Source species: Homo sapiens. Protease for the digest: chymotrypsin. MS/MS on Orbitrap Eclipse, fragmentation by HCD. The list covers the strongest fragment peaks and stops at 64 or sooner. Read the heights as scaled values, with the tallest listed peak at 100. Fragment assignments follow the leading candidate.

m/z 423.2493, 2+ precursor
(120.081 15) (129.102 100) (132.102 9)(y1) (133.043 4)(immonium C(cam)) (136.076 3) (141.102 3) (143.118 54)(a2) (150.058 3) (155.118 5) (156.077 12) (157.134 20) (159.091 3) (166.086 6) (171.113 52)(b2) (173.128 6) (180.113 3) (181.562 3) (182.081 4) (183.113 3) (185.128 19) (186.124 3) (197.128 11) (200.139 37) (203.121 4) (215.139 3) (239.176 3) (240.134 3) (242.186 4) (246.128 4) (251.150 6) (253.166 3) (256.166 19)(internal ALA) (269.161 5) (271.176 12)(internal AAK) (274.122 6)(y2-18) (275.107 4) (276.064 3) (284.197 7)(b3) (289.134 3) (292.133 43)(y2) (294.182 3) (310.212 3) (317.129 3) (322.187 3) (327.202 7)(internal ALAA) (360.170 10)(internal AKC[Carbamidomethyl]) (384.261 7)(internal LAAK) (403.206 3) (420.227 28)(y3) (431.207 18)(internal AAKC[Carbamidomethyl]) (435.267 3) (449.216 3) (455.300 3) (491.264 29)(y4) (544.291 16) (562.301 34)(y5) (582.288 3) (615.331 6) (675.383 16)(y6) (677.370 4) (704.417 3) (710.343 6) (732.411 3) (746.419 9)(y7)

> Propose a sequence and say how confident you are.
VALAAKC[Carbamidomethyl]L (99%)

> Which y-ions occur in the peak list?
y1, y2, y3, y4, y5, y6 and y7.

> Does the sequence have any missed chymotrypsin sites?
1 skipped, after L3.

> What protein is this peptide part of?
Cytoskeleton-associated protein 5 (CKAP5, Q14008), residues 337 to 344.